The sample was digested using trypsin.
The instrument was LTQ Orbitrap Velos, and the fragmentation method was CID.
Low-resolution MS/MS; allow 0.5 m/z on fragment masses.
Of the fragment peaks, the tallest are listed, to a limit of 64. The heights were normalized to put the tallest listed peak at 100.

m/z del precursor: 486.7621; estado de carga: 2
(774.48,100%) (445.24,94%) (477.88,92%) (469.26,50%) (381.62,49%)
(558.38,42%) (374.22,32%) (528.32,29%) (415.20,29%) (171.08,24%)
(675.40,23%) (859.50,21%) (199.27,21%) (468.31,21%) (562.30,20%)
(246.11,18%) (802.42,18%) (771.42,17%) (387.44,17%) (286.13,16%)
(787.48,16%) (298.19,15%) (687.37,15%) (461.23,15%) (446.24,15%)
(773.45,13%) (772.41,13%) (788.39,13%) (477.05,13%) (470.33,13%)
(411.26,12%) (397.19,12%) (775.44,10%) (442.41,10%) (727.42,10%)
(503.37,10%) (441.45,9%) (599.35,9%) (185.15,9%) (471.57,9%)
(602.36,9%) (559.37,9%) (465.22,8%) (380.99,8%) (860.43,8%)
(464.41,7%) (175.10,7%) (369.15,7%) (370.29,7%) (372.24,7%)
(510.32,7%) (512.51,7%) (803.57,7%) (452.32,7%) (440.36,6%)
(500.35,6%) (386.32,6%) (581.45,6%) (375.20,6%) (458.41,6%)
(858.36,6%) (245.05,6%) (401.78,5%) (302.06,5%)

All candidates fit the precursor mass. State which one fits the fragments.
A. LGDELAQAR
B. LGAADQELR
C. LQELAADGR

A; LGDELAQAR.

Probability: 99%
Fragment ions:
  171.08 b2
  175.10 y1
  246.11 y2
  286.13 b3
  374.22 y3
  375.20 y3 iso1
  397.19 b4-H2O
  401.78 y7²⁺
  415.20 b4
  445.24 y4
  446.24 y4 iso1
  477.88 parent-H2O²⁺
  500.35 a5
  510.32 b5-H2O
  528.32 b5
  558.38 y5
  559.37 y5 iso1
  599.35 b6
  687.37 y6
  727.42 b7
  802.42 y7
  803.57 y7 iso1
  859.50 y8
  860.43 y8 iso1